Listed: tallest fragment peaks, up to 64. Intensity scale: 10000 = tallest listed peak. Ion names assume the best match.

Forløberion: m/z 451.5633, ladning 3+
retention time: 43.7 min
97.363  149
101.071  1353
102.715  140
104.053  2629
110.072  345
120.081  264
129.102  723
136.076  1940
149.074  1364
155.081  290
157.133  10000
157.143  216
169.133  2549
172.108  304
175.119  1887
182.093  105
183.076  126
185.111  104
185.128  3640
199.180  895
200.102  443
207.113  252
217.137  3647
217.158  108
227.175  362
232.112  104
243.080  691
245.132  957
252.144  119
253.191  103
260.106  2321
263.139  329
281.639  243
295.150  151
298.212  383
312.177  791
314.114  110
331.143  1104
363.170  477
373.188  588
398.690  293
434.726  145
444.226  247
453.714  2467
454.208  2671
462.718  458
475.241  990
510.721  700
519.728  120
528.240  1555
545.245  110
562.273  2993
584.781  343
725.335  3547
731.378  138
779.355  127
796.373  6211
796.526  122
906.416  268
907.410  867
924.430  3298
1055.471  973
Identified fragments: 175.119 is y(1) +R; 312.177 is y(2) +H; 475.241 is y(3) +Y; 562.273 is y(4) +S; 281.639 is y(4)^2; 725.335 is y(5) +Y; 363.170 is y(5)^2; 796.373 is y(6) +A; 398.690 is y(6)^2; 924.430 is y(7) +Q; 462.718 is y(7)^2; 1055.471 is y(8) +M; 528.240 is y(8)^2; 584.781 is y(9)^2 +I; 185.128 is b(2) +AL; 298.212 is b(3) +I; 295.150 is y(2)-NH3; 545.245 is y(4)-NH3; 906.416 is y(7)-H2O; 907.410 is y(7)-NH3; 453.714 is y(7)-H2O^2; 454.208 is y(7)-NH3^2; 519.728 is y(8)-NH3^2; 157.133 is a(2); 172.108 is int QA-CO; 199.180 is int LI-CO; 200.102 is int QA; 217.137 is int IM-CO; 227.175 is int LI; 232.112 is int MQ-CO; 245.132 is int IM; 260.106 is int MQ; 331.143 is int MQA; 373.188 is int IMQ; 444.226 is int IMQA; 101.071 is imm(Q); 104.053 is imm(M); 110.072 is imm(H); 136.076 is imm(Y)
Ranked matches:
- ALIMQAYSYHR	confident, 99%
Mods: none; Calculated mass: 1351.6707 Da; Cleavages seen: 9 of 10; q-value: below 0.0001; Protein's organism: Paracoccus denitrificans; Residues the ladder does not order: A1-L2

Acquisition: Material from Paracoccus denitrificans SD1 was analysed. Recorded for this sample: material: cells. The peptides come from proteins digested with trypsin. The fragmentation method was HCD, and the measurements were made on Orbitrap Exploris 480.